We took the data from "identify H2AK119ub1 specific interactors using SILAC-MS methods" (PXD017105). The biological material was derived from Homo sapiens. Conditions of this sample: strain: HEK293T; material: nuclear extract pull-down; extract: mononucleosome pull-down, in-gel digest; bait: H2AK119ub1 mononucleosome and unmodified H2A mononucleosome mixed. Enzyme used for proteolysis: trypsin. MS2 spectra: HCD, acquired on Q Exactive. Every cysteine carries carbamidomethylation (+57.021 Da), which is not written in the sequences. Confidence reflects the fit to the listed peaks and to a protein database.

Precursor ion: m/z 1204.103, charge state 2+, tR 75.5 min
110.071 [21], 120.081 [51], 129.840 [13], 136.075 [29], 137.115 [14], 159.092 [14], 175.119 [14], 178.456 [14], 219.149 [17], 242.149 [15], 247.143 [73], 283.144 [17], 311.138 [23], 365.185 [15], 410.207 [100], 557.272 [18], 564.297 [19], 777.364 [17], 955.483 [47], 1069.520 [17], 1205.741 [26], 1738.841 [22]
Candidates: {"FVYFLPSPVNSSNPFFTSQTK": "90%"}
Modified residues: none | Formula: C115H163N25O32 | Calculated mass: 2406.1896 Da | Cleavages seen: 6 of 20 | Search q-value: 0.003 | Protein match: Zinc finger protein 292 (ZNF292, O60281)
Ion assignments: b_3 = 410.21, b_2 = 247.14, immonium F = 120.08, y_8 = 955.48, immonium Y = 136.08, int YF = 311.14, y_5 = 564.30, b_4 = 557.27, int YF-CO = 283.14, a_2 = 219.15, y_9 = 1069.52